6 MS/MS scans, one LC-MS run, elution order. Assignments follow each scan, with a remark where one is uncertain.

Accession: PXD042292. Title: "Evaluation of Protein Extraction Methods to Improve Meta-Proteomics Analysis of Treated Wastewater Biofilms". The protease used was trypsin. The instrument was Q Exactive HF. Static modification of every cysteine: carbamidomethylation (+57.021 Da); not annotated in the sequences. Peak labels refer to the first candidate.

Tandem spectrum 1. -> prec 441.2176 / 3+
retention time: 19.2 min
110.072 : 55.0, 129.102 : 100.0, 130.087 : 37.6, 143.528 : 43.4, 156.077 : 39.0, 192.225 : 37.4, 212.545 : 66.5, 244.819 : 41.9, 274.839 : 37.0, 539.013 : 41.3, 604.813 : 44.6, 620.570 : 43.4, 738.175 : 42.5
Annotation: nothing assigned
Ranking: no confident match

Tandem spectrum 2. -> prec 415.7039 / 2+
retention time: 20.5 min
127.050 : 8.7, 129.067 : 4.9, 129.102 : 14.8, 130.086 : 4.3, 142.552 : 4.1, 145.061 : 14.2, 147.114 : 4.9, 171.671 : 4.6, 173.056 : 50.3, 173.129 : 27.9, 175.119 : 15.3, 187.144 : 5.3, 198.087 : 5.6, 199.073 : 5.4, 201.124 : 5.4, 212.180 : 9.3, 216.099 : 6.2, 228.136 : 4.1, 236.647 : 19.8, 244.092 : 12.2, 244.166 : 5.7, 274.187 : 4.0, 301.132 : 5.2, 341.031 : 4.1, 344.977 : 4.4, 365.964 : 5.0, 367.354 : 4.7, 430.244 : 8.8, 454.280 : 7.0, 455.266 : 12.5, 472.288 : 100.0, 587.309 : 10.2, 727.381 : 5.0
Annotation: 175.119 is y1+, 274.187 is y2+, 472.288 is y4+, 236.647 is y4++, 587.309 is y5+, 173.056 is b2+, 244.092 is b3+, 454.280 is y4-H2O+, 228.136 is y4-NH3++, 145.061 is a2+, 216.099 is a3+, 129.067 is internal GA, 173.129 is internal TV-CO, 201.124 is internal TV
Ranking:
1. DGADPTVR - moderate, 75%

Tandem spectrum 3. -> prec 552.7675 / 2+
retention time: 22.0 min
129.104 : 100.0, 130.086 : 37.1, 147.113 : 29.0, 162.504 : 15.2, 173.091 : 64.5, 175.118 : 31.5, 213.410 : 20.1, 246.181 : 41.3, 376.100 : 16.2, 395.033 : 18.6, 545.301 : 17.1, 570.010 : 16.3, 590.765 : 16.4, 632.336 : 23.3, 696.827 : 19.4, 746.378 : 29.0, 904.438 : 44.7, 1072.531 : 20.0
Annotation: nothing assigned
Ranking: not identified

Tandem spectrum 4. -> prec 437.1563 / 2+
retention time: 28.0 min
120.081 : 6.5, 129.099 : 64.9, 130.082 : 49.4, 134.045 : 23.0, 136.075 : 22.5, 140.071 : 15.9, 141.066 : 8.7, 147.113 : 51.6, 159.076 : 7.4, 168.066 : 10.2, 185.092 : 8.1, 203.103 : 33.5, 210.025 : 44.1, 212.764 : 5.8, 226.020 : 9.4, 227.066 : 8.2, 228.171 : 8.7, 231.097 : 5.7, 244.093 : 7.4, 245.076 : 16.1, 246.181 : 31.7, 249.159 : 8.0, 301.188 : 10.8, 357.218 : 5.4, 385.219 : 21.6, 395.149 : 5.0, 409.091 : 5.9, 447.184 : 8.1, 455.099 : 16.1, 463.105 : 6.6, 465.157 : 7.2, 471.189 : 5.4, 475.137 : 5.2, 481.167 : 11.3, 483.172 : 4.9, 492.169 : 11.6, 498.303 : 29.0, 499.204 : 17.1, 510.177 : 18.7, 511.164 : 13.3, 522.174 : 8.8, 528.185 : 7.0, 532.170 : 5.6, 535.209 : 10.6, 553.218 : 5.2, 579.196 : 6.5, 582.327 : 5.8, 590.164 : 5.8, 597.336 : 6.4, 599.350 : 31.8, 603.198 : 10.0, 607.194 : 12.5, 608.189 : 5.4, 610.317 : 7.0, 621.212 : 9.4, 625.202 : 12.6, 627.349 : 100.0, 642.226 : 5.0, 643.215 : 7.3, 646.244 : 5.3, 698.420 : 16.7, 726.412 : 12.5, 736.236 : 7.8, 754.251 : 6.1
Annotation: nothing assigned
Ranking: unassigned

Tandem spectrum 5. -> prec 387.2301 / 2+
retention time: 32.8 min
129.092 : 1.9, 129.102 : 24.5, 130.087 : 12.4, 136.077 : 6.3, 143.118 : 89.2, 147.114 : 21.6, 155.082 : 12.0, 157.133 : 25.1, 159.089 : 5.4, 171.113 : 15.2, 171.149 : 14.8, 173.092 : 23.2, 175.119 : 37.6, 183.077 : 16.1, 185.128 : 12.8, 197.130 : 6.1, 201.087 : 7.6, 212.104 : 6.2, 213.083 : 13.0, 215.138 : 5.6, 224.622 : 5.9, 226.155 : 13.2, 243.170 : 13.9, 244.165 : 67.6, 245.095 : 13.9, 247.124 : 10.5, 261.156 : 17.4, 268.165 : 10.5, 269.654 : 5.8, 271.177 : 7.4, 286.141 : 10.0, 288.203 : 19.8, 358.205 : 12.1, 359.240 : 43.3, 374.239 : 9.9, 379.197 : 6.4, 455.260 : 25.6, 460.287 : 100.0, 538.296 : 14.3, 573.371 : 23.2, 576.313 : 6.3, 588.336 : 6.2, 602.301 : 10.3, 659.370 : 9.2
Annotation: 175.119 is y1+, 288.203 is y2+, 359.240 is y3+, 460.287 is y4+, 573.371 is y5+, 201.087 is b2+, 271.177 is y2-NH3+, 183.077 is b2-H2O+, 173.092 is a2+
Ranking:
1. EAITAIR - high, 90%
Modifications: none
Chemical formula: C33H60N10O11
Error: +1.7 ppm
Bond coverage: 5 of 6

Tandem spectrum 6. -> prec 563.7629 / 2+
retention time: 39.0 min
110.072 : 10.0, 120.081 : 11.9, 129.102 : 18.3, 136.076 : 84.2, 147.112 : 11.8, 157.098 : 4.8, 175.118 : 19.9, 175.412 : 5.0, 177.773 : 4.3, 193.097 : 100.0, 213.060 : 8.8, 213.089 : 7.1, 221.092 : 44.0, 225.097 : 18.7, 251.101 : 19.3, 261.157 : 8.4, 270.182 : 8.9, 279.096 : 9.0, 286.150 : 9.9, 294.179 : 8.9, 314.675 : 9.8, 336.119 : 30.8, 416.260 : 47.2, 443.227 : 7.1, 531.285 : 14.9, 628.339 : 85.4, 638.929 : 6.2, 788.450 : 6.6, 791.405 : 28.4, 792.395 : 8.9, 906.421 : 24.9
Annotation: 175.118 is y1+, 416.260 is y3+, 531.285 is y4+, 628.339 is y5+, 314.675 is y5++, 791.405 is y6+, 906.421 is y7+, 221.092 is b2+, 336.119 is b3+, 286.150 is y2-NH3+, 193.097 is a2+, 251.101 is internal YD-CO, 279.096 is internal YD, 136.076 is Y immonium
Ranking:
1. GYDYPDIQR - very high, 99%
Modifications: none
Chemical formula: C50H71N13O17
Error: +1.9 ppm
Bond coverage: 6 of 8